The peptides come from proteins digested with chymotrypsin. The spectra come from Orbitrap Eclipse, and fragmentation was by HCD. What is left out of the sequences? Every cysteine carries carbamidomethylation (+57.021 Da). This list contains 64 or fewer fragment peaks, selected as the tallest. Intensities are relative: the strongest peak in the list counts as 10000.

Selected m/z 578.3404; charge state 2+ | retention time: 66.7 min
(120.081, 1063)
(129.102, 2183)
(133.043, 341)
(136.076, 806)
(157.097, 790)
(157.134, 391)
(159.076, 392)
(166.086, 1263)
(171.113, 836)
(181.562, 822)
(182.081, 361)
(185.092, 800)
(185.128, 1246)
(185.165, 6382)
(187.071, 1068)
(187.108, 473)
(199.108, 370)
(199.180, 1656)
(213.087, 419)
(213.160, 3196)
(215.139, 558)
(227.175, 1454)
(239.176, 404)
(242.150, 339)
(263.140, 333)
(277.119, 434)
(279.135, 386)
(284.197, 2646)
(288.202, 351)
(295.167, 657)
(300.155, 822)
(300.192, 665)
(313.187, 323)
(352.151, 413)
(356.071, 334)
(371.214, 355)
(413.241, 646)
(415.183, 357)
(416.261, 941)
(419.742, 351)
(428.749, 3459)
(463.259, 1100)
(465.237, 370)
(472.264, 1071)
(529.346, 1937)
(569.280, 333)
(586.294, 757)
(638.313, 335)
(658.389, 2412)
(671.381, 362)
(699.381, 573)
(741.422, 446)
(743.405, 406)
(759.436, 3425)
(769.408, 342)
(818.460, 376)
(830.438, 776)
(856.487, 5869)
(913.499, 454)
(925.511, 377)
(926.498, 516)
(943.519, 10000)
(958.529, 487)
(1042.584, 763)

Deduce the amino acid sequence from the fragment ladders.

Neutral mass 1154.666 Da (precursor m/z 578.3404, 2+).

y series read C-terminus first; origin at water plus a proton (19.018):
y2 288.202: +269.184 = a gap (could be L/I + R, in either order)
y3 416.261: +128.059 = Q
y4 529.346: +113.085 = L/I
y5 658.389: +129.043 = E
y6 759.436: +101.047 = T
y7 856.487: +97.051 = P
y8 943.519: +87.032 = S
y9 1042.584: +99.065 = V
How far from the last y ion to MH+? 113.09 = L/I

Series: b; read from: N-terminus; start: a proton (1.007):
b2 213.160: +212.153 = a gap (could be L/I + V, in either order)
b3 300.192: +87.032 = S

Partial sequence: LVSPTELQ[gap 269.184]. Each L may be isoleucine.

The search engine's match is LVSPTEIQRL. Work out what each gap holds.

RL accounts for the 269.184 gap (calc. 269.185).
The peptide's calculated mass is 1154.666 Da.

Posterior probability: 99%
Annotation: 943.52 [y(8)]; 185.17 [a(2)]; 856.49 [y(7)]; 428.75 [y(7)^2]; 759.44 [y(6)]; 213.16 [b(2)]; 658.39 [y(5)]; 529.35 [y(4)]; 463.26 [y(8)-H2O^2]; 472.26 [y(8)^2]; 416.26 [y(3)]; 171.11 [internal-PT-CO]; 185.09 [internal-SP]; 157.10 [internal-SP-CO]; 1042.58 [y(9)]; 300.19 [b(3)]; 926.50 [y(8)-NH3]; 187.11 [internal-VS]; 741.42 [y(6)-H2O]; 925.51 [y(8)-H2O]; 199.11 [internal-PT]; 415.18 [internal-SPTE]; 371.21 [y(6)-H2O^2]; 288.20 [y(2)]; 419.74 [y(7)-H2O^2]; 242.15 [internal-IQ]